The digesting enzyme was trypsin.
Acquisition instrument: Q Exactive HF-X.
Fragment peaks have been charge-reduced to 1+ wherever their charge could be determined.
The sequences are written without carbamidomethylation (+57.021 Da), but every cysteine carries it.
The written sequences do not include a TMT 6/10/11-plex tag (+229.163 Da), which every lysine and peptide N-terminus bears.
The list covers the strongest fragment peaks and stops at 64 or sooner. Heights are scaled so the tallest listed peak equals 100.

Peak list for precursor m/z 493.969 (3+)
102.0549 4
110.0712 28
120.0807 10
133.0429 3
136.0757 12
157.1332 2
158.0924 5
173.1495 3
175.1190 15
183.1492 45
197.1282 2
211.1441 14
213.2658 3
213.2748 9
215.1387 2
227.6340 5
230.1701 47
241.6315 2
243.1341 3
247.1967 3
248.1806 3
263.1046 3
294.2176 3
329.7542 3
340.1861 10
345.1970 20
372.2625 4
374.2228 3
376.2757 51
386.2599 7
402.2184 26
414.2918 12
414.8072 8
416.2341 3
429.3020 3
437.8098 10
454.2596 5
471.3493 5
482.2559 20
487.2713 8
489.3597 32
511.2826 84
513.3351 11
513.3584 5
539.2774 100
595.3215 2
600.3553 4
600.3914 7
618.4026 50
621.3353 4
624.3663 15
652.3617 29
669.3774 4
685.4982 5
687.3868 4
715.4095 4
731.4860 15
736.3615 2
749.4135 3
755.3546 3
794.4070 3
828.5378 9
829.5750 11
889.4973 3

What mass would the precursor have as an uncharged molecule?
1478.885 Da; that is (m/z − 1.00728) times 3.

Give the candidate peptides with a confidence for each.
DGHLPIEIK
Probability: 99%

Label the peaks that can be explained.
102.0549: immonium E, 110.0712: immonium H, 183.1492: int(LP-CO), 211.1441: int(LP), 215.1387: int(IE-CO), 230.1701: tag ion, 243.1341: int(IE), 340.1861: int(PIE), 345.1970: b1, 374.2228: a2, 376.2757: y1, 402.2184: b2, 471.3493: y2-H2O, 487.2713: b7-H2O++, 489.3597: y2, 511.2826: a3, 539.2774: b3, 600.3914: y3-H2O, 618.4026: y3, 624.3663: a4, 652.3617: b4, 731.4860: y4, 749.4135: b5, 828.5378: y5